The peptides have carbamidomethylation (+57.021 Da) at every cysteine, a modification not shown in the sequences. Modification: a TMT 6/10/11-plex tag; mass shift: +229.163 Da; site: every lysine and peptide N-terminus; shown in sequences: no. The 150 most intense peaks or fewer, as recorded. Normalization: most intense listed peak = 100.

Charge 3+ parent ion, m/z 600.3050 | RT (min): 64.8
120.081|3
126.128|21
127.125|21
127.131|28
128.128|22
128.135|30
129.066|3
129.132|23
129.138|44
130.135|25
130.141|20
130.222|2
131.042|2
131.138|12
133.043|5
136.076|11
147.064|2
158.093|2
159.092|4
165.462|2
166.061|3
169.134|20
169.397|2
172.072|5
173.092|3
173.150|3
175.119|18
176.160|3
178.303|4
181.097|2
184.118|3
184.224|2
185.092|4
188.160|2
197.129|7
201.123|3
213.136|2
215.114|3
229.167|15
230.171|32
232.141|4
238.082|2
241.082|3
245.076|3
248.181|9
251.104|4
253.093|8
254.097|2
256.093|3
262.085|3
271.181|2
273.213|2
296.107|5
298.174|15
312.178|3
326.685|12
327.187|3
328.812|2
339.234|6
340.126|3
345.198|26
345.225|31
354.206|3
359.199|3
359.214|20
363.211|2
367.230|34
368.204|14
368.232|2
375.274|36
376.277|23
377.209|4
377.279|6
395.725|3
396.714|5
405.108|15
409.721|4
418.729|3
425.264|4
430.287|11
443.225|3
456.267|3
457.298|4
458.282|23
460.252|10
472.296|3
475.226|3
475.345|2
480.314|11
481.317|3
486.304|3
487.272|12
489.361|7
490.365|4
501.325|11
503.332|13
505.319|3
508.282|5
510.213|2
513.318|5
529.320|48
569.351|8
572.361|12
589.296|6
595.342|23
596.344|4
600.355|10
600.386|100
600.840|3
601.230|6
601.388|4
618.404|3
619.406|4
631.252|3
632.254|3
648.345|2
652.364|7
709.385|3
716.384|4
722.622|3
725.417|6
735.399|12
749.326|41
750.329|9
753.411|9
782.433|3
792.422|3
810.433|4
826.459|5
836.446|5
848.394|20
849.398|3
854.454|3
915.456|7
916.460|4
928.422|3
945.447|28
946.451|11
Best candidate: HLDGTTPVCEDIGR
Match confidence: 99%
PTMs: only the fixed ones | Matched intensity: 51% | Cleavages seen: 13 of 13 | Protein match: Cytochrome b-c1 complex subunit 1, mitochondrial (Uqcrc1, Q9CZ13) | Position in protein: 402-415 | Organism: Mus musculus | Measured neutral mass: 1797.893 Da | Stretches of unproven order: none
Marked peaks: 175.119 [y1], 232.141 [y2], 345.225 [y3], 460.252 [y4], 589.296 [y5], 749.326 [y6], 848.394 [y7], 945.447 [y8], 367.230 [b1], 184.118 [b1^2], 480.314 [b2], 595.342 [b3], 298.174 [b3^2], 652.364 [b4], 326.685 [b4^2], 753.411 [b5], 377.209 [b5^2], 854.454 [b6], 158.093 [y1-NH3], 215.114 [y2-NH3], 443.225 [y4-NH3], 928.422 [y8-NH3], 735.399 [b5-H2O], 368.204 [b5-H2O^2], 836.446 [b6-H2O], 418.729 [b6-H2O^2], 339.234 [a1], 725.417 [a5], 826.459 [a6], 405.108 [int CED], 601.230 [int PVCED], 133.043 [immonium C(cam)], 230.171 [cleaved tag], 126.128 [tag reporter], 127.125 [tag reporter], 127.131 [tag reporter], 128.128 [tag reporter], 128.135 [tag reporter], 129.132 [tag reporter], 129.138 [tag reporter], 130.135 [tag reporter], 130.141 [tag reporter], 131.138 [tag reporter], 327.187 [b4^2+i], 368.232 [b1+i], 481.317 [b2+i], 596.344 [b3+i], 750.329 [y6+i], 849.398 [y7+i], 946.451 [y8+i]

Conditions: The analysed material came from Mus musculus. Mouse model of Parkinson disease expressing A53T alpha-synuclein was compared with the same model carrying a mild mitochondrial protein import clogger (Ant1 mutant). Detergent-insoluble fractions of spinal cord were analysed by TMT proteomics to find co-aggregating mitochondrial proteins. The sample: material: spinal cord, Triton X-100 insoluble fraction; extract: 0.5% Triton X-100 insoluble fraction. Proteins were cut into peptides with trypsin. Run on Orbitrap Fusion Lumos.